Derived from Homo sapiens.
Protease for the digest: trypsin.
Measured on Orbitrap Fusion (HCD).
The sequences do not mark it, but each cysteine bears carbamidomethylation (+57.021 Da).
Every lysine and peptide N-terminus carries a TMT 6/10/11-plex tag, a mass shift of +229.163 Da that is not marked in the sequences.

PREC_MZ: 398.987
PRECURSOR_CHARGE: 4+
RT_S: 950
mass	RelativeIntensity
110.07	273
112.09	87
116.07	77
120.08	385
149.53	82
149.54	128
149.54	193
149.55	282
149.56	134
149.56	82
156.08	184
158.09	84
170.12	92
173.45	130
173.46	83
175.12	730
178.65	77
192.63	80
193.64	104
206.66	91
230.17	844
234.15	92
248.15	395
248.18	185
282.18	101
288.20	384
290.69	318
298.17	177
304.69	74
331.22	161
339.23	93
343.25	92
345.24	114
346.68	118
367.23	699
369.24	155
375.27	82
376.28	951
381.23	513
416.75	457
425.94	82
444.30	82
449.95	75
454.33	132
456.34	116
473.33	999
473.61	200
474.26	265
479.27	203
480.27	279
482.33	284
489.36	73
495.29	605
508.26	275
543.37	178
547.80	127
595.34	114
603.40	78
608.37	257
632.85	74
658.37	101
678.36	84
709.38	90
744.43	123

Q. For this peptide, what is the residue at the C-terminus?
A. R, that is, arginine.

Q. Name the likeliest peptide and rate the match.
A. RLFDANKDR (very strong)

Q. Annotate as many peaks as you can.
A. R-NH3 immonium = 112.09, F immonium = 120.08, y1-NH3 = 158.09, y1 = 175.12, b1(2+) = 193.64, cleaved tag = 230.17, b4(2+) = 381.23, b5(2+) = 416.75, b8(3+) = 473.61, y6(2+) = 474.26, b2-NH3 = 482.33, y7(2+) = 547.80, int DANK = 658.37, b4-NH3 = 744.43